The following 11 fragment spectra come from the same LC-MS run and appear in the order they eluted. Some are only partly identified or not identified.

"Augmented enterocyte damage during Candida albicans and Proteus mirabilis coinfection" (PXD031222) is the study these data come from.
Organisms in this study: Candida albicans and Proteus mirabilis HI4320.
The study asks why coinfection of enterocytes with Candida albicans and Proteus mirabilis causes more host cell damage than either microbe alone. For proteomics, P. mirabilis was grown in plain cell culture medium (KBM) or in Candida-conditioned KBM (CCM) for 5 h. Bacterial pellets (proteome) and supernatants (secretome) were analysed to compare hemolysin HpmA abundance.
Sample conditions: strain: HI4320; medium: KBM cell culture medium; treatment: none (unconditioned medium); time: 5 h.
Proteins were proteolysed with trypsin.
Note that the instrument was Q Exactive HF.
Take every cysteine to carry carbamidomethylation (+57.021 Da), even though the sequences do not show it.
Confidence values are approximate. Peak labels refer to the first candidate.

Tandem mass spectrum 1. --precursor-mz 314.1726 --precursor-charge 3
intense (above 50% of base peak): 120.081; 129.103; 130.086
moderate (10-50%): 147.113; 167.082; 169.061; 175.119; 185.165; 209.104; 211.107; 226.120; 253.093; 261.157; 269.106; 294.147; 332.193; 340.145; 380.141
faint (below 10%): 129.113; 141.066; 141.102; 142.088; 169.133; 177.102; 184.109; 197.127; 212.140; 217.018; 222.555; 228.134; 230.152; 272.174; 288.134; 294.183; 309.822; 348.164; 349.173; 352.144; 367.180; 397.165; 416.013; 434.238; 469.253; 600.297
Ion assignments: nothing assigned
Sequence: no confident match
Measured neutral mass: 939.496 Da

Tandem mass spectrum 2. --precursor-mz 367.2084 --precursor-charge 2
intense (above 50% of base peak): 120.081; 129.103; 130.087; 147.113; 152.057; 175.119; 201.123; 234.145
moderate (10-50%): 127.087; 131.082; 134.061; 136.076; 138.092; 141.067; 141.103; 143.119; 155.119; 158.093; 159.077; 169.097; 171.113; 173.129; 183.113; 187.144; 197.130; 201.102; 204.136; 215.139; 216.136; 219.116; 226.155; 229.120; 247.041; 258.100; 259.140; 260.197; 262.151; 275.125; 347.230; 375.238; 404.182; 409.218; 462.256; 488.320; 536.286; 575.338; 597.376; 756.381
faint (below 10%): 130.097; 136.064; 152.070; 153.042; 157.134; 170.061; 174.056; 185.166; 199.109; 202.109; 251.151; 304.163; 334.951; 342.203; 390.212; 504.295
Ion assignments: 147.113 y1; 234.145 y2; 347.230 y3; 462.256 y4; 575.338 y5; 159.077 b2; 129.103 y1-H2O; 130.087 y1-NH3; 216.136 y2-H2O; 141.067 b2-H2O; 131.082 a2; 342.203 int. LDL
Sequence: GTLDLSK (0.85)
Theoretical neutral mass: 732.4018 Da; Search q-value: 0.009; Measured neutral mass: 732.402 Da

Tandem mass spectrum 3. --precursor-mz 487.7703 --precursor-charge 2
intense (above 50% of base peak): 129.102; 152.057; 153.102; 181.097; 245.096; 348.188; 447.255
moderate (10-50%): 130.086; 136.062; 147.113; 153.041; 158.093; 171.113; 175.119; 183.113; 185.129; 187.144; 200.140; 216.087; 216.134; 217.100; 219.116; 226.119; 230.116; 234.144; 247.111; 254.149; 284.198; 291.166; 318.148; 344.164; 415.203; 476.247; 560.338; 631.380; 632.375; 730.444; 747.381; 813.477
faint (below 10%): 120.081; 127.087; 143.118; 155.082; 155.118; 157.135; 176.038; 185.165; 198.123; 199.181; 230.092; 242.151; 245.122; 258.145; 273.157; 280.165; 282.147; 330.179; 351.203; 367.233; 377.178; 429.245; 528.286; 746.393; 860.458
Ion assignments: nothing assigned
Sequence: unidentified
Measured neutral mass: 973.526 Da

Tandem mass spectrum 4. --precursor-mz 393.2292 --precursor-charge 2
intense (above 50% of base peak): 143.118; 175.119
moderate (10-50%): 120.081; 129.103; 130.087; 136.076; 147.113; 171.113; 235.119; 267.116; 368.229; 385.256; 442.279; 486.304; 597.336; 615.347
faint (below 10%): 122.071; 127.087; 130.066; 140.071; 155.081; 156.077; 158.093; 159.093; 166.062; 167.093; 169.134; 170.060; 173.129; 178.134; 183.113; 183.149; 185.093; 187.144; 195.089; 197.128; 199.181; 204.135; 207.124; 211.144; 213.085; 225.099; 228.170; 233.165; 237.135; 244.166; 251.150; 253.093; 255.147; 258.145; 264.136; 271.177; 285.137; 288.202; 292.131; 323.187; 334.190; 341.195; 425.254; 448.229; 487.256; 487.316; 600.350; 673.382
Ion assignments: 175.119 y1; 288.202 y2; 385.256 y3; 486.304 y4; 615.347 y5; 171.113 b2; 158.093 y1-NH3; 271.177 y2-NH3; 368.229 y3-NH3; 597.336 y5-H2O; 143.118 a2; 183.149 int. PL-CO; 211.144 int. PL
Sequence: GLETPLR (0.85)
Theoretical neutral mass: 784.4443 Da; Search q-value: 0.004; Measured neutral mass: 784.444 Da

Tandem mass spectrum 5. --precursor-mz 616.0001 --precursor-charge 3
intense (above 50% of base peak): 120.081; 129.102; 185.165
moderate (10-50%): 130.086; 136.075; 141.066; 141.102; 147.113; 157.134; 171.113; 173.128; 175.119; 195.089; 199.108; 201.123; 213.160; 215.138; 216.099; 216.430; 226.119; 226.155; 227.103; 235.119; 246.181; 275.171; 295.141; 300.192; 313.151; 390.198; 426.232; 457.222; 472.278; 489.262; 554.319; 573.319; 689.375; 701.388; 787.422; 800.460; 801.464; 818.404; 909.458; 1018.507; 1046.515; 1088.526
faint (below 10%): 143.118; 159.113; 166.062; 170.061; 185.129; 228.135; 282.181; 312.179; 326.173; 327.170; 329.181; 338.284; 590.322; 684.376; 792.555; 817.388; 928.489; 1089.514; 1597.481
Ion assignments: nothing assigned
Sequence: unknown
Measured neutral mass: 1844.978 Da

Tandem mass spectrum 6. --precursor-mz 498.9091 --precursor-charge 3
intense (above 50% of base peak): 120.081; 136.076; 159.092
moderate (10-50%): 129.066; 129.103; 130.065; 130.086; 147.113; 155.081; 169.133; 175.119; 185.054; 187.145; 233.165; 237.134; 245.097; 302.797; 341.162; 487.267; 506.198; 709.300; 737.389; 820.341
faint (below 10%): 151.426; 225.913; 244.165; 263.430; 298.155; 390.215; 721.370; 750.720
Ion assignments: nothing assigned
Sequence: no confident match
Measured neutral mass: 1493.705 Da

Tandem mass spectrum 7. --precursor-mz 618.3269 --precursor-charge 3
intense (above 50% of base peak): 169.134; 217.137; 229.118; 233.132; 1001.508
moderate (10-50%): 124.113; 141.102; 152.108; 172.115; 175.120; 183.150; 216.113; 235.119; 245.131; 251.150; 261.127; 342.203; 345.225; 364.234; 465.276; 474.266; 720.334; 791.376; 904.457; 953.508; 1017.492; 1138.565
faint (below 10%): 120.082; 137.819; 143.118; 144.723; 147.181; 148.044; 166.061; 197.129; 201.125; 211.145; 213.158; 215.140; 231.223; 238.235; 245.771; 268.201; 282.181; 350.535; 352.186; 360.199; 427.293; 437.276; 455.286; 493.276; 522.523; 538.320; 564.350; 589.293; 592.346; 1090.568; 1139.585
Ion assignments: 175.120 y1; 251.150 b2; 364.234 b3; 592.346 b5; 564.350 a5
Sequence: HLIDIKNWQPTSSASR (0.40)
Measured neutral mass: 1851.959 Da

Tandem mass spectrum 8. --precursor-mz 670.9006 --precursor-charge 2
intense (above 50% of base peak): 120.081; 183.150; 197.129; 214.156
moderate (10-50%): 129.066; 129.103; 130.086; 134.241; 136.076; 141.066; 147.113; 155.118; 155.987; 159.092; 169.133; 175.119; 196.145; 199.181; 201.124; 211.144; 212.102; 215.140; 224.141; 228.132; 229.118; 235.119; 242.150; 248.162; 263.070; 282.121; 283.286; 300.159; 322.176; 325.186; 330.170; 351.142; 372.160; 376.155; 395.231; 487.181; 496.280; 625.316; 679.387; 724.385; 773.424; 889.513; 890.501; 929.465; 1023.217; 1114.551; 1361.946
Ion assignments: 147.113 y1; 679.387 y6; 889.513 y8; 242.150 b2; 129.103 y1-H2O; 130.086 y1-NH3; 201.124 y2-NH3; 224.141 b2-H2O; 322.176 b3-NH3; 214.156 a2; 325.186 int. PLN; 120.081 immonium F
Sequence: QLPLPLNTFVAK (0.80)
Measured neutral mass: 1339.787 Da

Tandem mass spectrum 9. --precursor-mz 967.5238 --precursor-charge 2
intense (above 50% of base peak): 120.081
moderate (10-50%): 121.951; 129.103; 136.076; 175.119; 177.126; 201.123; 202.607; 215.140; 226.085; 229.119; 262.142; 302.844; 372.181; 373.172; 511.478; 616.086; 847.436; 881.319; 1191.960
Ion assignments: nothing assigned
Sequence: not identified
Measured neutral mass: 1933.033 Da

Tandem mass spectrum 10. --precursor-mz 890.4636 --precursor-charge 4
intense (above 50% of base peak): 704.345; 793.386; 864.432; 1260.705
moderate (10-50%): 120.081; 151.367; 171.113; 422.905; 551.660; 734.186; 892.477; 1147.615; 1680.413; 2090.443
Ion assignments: 892.477 y8; 1147.615 y11; 1260.705 y12; 793.386 b8; 864.432 b9; 704.345 b7-H2O; 171.113 int. AV; 120.081 immonium F
Sequence: HNALNATAAVAVATEEGIADEHILAALLNFQGTGR (0.60)
Measured neutral mass: 3557.825 Da

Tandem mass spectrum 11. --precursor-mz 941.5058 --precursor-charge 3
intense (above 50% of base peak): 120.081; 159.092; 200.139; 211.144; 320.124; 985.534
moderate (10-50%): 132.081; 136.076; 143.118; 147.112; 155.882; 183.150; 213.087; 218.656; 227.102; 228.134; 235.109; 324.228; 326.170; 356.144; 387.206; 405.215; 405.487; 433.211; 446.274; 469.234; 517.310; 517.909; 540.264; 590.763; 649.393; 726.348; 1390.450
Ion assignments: 147.112 y1; 446.274 y3; 517.310 y4; 985.534 y8; 320.124 b3; 433.211 b4; 235.109 a2; 405.215 a4; 324.228 int. IPL; 326.170 int. PDI; 356.144 int. PEE; 540.264 int. PEEIA; 726.348 int. PEEIAW; 120.081 immonium F; 159.092 immonium W
Sequence: FDGIPLILETINPDIWPEEIAWLK (0.90)
Theoretical neutral mass: 2821.4942 Da; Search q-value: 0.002; Measured neutral mass: 2821.496 Da